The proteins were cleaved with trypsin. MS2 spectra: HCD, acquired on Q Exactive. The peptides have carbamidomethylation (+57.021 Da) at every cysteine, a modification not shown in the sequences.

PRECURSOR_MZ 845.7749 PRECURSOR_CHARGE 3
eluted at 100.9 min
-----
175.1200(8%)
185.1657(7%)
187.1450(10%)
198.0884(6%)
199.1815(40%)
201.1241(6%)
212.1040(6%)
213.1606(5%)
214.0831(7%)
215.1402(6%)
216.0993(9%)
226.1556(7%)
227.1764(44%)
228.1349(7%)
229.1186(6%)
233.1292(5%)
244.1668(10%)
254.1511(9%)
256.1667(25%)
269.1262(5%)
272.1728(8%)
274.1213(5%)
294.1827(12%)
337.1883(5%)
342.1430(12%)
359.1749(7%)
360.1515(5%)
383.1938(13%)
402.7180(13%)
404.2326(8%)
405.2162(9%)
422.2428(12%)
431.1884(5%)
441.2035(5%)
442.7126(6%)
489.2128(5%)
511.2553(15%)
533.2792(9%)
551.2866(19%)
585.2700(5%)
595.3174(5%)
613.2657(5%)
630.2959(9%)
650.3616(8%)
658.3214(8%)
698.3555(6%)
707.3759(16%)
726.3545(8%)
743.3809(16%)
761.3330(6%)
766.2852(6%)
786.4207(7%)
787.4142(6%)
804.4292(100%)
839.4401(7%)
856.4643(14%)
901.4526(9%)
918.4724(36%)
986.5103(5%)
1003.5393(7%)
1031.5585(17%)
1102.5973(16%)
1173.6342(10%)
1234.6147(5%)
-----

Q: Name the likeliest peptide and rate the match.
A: ILVGDNMLFSGSQAAINPGVEQFK (confident, 99%)

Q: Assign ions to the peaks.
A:
  804.4292 y7+
  227.1764 b2+
  199.1815 a2+
  918.4724 y8+
  256.1667 internal AAI
  551.2866 y4+
  1031.5585 y9+
  707.3759 y6+
  1102.5973 y10+
  743.3809 b7+
  511.2553 internal PGVEQ
  856.4643 b8+
  402.7180 y7++
  383.1938 internal PGVE
  294.1827 y2+
  422.2428 y3+
  1173.6342 y11+
  405.2162 y3-NH3+
  533.2792 y4-H2O+
  901.4526 y8-NH3+
  254.1511 internal PGV
  216.0993 internal SQ
  658.3214 internal PGVEQF
  726.3545 b7-NH3+
  404.2326 y3-H2O+
  185.1657 internal LV-CO
  228.1349 internal IN
  839.4401 b8-NH3+
  1003.5393 b9+
  359.1749 internal NML
  786.4207 y7-H2O+
  212.1040 internal NP
  201.1241 internal VE-CO
  229.1186 internal VE
  198.0884 internal SQ-H2O
  269.1262 internal NPG
  360.1515 internal SGSQ
  1234.6147 b12+
  213.1606 internal LV
  986.5103 b9-NH3+
  595.3174 b6-NH3+

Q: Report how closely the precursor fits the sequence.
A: Error in ppm: +7.5 (calculated m/z 845.7686).

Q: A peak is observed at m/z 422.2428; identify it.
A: Ion y3+ is the peak at m/z 422.2428: the last 3 residues (QFK), charge 1+.

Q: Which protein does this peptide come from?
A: Conserved hypothetical iron sulfur / metal binding protein part of the CODH/ACS complex (KsCSTR_09710, Q1PYX4, Kuenenia stuttgartiensis), residues 102 to 125.